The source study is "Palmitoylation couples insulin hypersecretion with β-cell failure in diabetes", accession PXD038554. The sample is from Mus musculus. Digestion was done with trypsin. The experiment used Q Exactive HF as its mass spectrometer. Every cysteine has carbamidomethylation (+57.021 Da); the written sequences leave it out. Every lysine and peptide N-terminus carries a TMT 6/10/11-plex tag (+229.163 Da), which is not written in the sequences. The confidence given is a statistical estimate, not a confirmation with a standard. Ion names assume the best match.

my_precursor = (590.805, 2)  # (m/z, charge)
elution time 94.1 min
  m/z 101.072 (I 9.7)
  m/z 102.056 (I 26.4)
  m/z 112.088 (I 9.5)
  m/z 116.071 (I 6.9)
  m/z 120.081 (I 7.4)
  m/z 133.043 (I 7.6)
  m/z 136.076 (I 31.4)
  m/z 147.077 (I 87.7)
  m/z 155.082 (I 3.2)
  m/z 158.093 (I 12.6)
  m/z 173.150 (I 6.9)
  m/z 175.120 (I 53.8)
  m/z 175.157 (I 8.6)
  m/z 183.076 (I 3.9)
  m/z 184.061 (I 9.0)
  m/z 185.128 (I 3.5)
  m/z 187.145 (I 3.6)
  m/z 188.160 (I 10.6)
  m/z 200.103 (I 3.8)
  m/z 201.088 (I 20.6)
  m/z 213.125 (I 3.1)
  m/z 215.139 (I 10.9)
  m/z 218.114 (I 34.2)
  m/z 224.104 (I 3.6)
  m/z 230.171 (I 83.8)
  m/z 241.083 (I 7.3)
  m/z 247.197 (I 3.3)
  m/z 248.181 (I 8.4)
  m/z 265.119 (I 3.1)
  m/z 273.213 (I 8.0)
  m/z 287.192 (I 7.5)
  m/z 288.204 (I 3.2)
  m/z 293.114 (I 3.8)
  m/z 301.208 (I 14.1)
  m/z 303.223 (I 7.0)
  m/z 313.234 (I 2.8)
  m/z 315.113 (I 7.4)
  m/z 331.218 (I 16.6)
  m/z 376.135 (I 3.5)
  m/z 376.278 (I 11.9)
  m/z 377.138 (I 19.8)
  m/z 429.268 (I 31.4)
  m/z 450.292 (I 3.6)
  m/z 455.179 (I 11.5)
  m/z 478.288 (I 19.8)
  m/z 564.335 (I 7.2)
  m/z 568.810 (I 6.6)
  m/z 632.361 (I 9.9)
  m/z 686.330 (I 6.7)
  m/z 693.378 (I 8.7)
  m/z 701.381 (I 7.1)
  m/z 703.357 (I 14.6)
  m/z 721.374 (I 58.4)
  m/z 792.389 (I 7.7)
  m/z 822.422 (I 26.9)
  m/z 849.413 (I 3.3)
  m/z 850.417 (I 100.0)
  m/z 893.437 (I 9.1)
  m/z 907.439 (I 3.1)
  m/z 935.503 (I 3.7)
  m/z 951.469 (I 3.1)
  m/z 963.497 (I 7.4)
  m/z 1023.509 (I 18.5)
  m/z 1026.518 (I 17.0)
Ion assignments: 147.077 y1, 218.114 y2, 301.208 b1, 429.268 b2, 721.374 b4, 850.417 b5, 963.497 b6, 200.103 y2-H2O, 201.088 y2-NH3, 703.357 b4-H2O, 273.213 a1, 564.335 a3, 693.378 a4, 822.422 a5, 935.503 a6, 185.128 internal IA, 265.119 internal YE-CO, 293.114 internal YE, 101.072 imm(Q), 102.056 imm(E), 136.076 imm(Y), 230.171 tag ion
Best hit: AQYEEIAQ
Probability correct: 0.99
Mods: only the fixed ones
Chemical formula: C49[13C]4H82N11[15N]O18
Calculated monoisotopic mass: 1179.5975 Da
Share of listed intensity explained: 60%
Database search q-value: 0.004
Neutral mass: 1179.595 Da
Cleavage: one end was not made by the enzyme
Stretches of unproven order: Y3-E4